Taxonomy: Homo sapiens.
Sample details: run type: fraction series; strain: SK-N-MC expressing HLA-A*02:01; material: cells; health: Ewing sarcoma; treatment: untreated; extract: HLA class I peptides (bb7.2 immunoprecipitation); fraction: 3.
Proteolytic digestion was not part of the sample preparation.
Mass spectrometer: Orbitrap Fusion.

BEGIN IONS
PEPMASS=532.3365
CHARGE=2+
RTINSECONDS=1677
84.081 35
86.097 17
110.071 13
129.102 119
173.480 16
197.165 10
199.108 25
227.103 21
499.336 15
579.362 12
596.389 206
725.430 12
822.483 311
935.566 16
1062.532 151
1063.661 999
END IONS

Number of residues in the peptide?
Residue count: 9.

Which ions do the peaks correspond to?
* 499.336 = y4
* 596.389 = y5 +P
* 725.430 = y6 +E
* 822.483 = y7 +P
* 935.566 = y8 +L
* 579.362 = y5-NH3
* 1063.661 = parent
* 84.081 = imm K-NH3
* 86.097 = imm L/I

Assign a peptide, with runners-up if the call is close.
KLPEPPRKV - very strong